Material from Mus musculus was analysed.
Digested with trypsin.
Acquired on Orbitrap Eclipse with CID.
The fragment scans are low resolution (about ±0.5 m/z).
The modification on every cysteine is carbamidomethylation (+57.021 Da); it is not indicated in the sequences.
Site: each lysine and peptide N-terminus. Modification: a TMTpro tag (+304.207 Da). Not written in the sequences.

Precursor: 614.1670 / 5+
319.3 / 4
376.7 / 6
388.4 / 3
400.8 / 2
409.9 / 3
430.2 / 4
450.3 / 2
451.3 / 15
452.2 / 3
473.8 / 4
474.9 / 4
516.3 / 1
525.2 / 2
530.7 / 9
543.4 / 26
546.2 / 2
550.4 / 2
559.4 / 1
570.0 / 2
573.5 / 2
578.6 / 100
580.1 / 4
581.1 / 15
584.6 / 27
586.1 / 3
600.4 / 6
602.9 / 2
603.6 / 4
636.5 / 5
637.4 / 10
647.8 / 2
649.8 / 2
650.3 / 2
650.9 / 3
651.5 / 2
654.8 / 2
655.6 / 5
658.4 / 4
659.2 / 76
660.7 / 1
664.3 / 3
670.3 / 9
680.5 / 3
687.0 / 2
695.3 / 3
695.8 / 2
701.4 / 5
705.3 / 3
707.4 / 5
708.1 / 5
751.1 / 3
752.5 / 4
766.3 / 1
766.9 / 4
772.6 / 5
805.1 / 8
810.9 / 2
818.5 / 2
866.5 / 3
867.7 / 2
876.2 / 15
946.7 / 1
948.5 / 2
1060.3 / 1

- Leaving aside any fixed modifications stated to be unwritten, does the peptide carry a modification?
  No, none to report.

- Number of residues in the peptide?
  Peptide length = 20 residues.

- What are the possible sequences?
  VVDSLQLTGTKPVATPVDWK
Reliability: very high

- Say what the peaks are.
  659.2: y9^2+ | 876.2: b11^2+ | 581.1: b8^2+ | 451.3: y1 | 637.4: y2 | 670.3: y13^3+ | 530.7: b7^2+ | 600.4: b3-18 | 752.5: y3 | 452.2: y1 isotope